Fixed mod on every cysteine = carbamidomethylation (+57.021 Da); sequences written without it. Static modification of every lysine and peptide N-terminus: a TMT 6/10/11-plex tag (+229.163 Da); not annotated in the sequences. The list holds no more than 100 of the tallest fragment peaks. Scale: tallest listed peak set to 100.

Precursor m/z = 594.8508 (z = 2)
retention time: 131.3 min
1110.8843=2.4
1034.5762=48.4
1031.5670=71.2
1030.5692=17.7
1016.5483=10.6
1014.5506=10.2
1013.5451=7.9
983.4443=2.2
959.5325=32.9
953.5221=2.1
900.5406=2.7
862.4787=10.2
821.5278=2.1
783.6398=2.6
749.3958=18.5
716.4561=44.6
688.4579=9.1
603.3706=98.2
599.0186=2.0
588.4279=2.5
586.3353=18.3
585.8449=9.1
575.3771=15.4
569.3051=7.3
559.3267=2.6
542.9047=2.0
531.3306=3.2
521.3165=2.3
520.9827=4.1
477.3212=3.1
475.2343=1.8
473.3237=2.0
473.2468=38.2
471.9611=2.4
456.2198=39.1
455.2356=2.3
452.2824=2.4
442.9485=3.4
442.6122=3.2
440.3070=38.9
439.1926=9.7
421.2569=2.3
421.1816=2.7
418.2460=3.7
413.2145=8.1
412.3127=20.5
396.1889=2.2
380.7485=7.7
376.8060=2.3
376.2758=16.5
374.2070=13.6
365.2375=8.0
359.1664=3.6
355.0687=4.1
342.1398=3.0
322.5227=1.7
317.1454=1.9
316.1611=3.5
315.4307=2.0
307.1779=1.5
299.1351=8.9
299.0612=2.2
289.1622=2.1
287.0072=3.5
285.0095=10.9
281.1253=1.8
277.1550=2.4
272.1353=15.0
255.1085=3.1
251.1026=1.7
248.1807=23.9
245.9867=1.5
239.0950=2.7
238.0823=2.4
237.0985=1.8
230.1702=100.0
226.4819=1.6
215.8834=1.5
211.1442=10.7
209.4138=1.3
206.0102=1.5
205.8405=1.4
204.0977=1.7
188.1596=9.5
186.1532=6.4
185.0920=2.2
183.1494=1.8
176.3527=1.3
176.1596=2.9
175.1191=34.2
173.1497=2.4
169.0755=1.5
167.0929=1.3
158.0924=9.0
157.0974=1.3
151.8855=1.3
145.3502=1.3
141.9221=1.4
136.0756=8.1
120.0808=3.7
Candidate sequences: {"PLYIPSNR": "99%"}
Mods: only the fixed ones
Elemental formula: C52[13C]4H90N13[15N]O14
Theoretical neutral mass: 1187.6865 Da
Mass error: +0.4 ppm
Explained intensity: 58%
Bonds covered: 6 of 7
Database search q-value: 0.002
Source protein: Glucosidase 2 subunit beta (PRKCSH, P14314)
Species: Homo sapiens
Fragment ions:
230.1702 whole tag
603.3706 b3
716.4561 b4
456.2198 y4-NH3
440.3070 b2
473.2468 y4
175.1191 y1
412.3127 a2
749.3958 y6
586.3353 y5
575.3771 a3
272.1353 y2-NH3
374.2070 internal YIP
211.1442 internal IP
862.4787 y7
585.8449 precursor-H2O++
688.4579 a4
158.0924 y1-NH3
299.1351 internal PSN
136.0756 Imm-Y
569.3051 y5-NH3
359.1664 y3-NH3
900.5406 b6
277.1550 internal LY
455.2356 y4-H2O
185.0920 internal PS
289.1622 y2
183.1494 internal IP-CO
281.1253 internal PSN-H2O
157.0974 internal PS-CO

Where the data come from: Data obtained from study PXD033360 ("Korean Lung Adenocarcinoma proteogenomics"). Species sampled: Homo sapiens. The sample: material: lung tissue; clinical group: never-smoker lung adenocarcinoma without EGFR or ALK alteration; extract: tryptic peptides, high-pH reversed-phase fraction, global proteome; fraction: 18. The digesting enzyme was trypsin. Instrument: Q Exactive, HCD.